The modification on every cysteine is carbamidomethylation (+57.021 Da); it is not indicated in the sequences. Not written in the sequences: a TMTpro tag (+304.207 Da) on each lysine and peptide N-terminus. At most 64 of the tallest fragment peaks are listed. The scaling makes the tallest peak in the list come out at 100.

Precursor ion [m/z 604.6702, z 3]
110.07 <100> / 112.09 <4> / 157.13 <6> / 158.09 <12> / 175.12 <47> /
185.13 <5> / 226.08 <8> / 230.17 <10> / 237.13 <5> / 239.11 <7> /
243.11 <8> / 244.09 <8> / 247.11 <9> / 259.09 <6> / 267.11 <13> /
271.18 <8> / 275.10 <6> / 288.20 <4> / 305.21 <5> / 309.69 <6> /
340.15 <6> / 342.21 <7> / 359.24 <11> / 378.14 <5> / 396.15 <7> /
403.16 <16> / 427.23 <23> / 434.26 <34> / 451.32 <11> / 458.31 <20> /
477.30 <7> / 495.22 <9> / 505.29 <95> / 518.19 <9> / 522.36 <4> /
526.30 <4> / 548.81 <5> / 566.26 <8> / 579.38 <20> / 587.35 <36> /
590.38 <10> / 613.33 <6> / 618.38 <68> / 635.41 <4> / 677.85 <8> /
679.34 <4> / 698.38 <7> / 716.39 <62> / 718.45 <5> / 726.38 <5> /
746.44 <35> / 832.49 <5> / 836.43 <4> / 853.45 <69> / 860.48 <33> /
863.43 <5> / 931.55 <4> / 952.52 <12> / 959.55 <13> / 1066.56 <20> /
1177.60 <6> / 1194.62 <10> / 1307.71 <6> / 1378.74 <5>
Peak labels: y1 +R at 175.12 | y2 +L at 288.20 | y3 +A at 359.24 | y4 +V at 458.31 | y5 +E at 587.35 | y6 +E at 716.39 | y7 +H at 853.45 | y7^2+ at 427.23 | y8 +V at 952.52 | y9 +N at 1066.56 | y10 +Q at 1194.62 | y11 +L at 1307.71 | y12 +A at 1378.74 | b1 +E at 434.26 | b2 +A at 505.29 | b3 +L at 618.38 | b4 +Q at 746.44 | b5 +N at 860.48 | b6 +V at 959.55 | b7^2+ +H at 548.81 | b8^2+ +E at 613.33 | b9^2+ +E at 677.85 | y1-NH3 at 158.09 | y2-NH3 at 271.18 | y3-NH3 at 342.21 | y6-H2O at 698.38 | y7-NH3 at 836.43 | y10-NH3 at 1177.60 | a2 at 477.30 | a3 at 590.38 | a4 at 718.45 | a5 at 832.49 | a6 at 931.55 | int AL-CO at 157.13 | int AL at 185.13 | int VH at 237.13 | int HE-CO at 239.11 | int QN at 243.11 | int EE at 259.09 | int HE at 267.11 | int HEE-H2O at 378.14 | int HEE at 396.15 | int VHEE at 495.22 | imm H at 110.07 | imm R-NH3 at 112.09 | tag ion at 305.21
Peptide call: EALQNVHEEVALR
Probability correct: 99%
Lower-ranked matches: nothing close
Modified residues: only the fixed ones
Monoisotopic mass: 1810.9862 Da
Mass error: +1.4 ppm
Explained intensity: 86%
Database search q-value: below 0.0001
Protein: Arsenite methyltransferase (AS3MT, Q9HBK9)
Location: 45-57
Protein's organism: Homo sapiens
Order not fixed by the main ion series: none

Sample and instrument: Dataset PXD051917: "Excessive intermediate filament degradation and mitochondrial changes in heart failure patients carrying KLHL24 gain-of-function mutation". Species of origin: Homo sapiens. Protease used: trypsin. For these measurements the instrument was Orbitrap Exploris 480 and fragmentation was done by HCD.